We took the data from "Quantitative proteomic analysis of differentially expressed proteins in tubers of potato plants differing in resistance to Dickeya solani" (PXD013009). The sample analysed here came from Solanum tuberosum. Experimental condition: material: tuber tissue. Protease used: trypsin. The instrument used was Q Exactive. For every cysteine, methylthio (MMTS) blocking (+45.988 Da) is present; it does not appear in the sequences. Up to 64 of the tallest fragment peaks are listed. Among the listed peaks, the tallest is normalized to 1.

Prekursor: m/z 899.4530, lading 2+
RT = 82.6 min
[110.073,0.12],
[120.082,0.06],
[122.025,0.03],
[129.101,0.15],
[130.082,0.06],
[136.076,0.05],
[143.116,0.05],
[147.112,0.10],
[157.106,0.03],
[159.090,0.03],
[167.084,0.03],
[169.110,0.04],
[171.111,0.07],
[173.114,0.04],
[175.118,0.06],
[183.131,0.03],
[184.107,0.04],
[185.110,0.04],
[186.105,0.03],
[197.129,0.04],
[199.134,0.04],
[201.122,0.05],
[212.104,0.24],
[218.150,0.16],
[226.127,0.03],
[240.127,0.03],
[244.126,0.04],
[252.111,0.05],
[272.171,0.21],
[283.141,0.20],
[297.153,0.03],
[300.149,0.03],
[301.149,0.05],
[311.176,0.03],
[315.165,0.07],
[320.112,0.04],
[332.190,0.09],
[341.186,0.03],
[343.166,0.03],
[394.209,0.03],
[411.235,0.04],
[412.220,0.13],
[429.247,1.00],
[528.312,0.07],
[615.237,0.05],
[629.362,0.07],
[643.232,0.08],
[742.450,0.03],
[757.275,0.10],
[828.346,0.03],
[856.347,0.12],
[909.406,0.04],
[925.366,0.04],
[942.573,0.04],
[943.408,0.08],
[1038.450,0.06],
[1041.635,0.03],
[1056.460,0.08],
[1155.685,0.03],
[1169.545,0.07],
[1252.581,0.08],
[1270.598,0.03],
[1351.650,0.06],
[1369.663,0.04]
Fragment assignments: 147.11 y1; 218.15 y2; 332.19 y3; 429.25 y4; 528.31 y5; 629.36 y6; 742.45 y7; 942.57 y9; 1041.64 y10; 1155.69 y11; 171.11 b2; 320.11 b3; 643.23 b6; 757.28 b7; 856.35 b8; 1056.46 b10; 1169.55 b11; 1270.60 b12; 1369.66 b13; 129.10 y1-H2O; 201.12 y2-NH3; 315.17 y3-NH3; 411.24 y4-H2O; 412.22 y4-NH3; 925.37 b9-H2O; 1038.45 b10-H2O; 1252.58 b12-H2O; 1351.65 b13-H2O; 143.12 a2; 615.24 a6; 828.35 a8; 184.11 internal-PN-CO; 197.13 internal-VP; 212.10 internal-PN; 252.11 internal-HN; 283.14 internal-PNA; 301.15 internal-NVS; 110.07 Imm-H
Assignment: GLCADHNVSLITVPNAK
Est. probability: 0.99
Mods: only the fixed ones; Elemental formula: C76H128N22O24S2; Theoretical neutral mass: 1796.8913 Da; Error: +0.1 ppm; Cleavages seen: 12 of 16; Measured neutral mass: 1796.891 Da